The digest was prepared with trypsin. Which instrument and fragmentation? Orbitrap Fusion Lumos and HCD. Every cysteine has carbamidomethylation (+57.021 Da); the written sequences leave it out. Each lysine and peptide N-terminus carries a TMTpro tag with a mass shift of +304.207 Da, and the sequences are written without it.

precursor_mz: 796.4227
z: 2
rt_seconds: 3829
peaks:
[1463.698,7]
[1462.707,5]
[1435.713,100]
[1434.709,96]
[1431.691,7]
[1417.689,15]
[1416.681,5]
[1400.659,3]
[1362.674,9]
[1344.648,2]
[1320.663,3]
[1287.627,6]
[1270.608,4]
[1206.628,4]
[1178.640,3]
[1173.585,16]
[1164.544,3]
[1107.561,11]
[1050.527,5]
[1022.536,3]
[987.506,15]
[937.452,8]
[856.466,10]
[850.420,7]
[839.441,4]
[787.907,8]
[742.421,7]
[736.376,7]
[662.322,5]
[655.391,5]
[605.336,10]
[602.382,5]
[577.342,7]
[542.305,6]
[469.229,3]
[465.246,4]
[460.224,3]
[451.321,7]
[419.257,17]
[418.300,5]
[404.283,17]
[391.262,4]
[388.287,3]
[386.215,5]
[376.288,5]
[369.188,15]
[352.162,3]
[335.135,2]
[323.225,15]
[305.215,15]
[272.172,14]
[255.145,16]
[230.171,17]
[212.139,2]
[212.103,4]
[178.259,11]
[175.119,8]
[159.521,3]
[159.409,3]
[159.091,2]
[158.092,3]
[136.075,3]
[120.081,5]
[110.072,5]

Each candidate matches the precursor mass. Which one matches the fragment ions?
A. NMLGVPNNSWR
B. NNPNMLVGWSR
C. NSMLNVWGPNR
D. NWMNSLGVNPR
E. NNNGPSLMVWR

Candidate D, NWMNSLGVNPR. The counts of b and y ions that match are 3 for A, 3 for B, 5 for C, 17 for D and 3 for E.

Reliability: 99%
Matched peaks: 175.119 y1, 272.172 y2, 386.215 y3, 542.305 y5, 655.391 y6, 742.421 y7, 856.466 y8, 987.506 y9, 1173.585 y10, 419.257 b1, 605.336 b2, 736.376 b3, 850.420 b4, 937.452 b5, 1107.561 b7, 1206.628 b8, 1320.663 b9, 158.092 y1-NH3, 255.145 y2-NH3, 369.188 y3-NH3, 839.441 y8-NH3, 391.262 a1, 577.342 a2, 1178.640 a8, 787.907 parent-NH3++, 159.091 imm. W, 305.215 intact tag